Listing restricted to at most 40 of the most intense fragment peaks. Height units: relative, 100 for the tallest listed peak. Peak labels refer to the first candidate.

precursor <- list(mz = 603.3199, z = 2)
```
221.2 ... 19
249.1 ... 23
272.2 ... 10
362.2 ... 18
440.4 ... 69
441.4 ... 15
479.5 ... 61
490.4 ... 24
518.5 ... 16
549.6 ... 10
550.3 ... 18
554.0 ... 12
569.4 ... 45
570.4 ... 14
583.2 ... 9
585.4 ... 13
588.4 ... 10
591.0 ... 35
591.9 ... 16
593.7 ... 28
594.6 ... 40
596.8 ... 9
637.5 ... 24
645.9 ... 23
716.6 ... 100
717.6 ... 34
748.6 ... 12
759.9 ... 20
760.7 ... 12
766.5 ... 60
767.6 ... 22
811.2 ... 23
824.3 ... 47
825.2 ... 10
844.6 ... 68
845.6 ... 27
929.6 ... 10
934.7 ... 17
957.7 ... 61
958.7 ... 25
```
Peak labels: {"y2": 272.2, "y4": 440.4, "y5": 569.4, "y6": 716.6, "y7": 844.6, "y8": 957.7, "y8++": 479.5, "b4": 490.4, "b5": 637.5, "b6": 766.5, "b8": 934.7, "b6-H2O": 748.6, "precursor-H2O++": 594.6, "y4 isotope": 441.4, "y5 isotope": 570.4, "y6 isotope": 717.6, "b6 isotope": 767.6, "y7 isotope": 845.6, "y8 isotope": 958.7}
What it could be: {"TFLQFEPAPR": "uncertain", "TFIQFEPAPR": "uncertain"}
These differ only by I and L, which have the same mass.
Measured neutral mass: 1204.625 Da

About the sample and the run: The material is from Selaginella moellendorffii. The enzyme used for digestion was trypsin. MS used: Orbitrap Fusion Lumos. Fragment masses are of low resolution, good to about 0.5 m/z.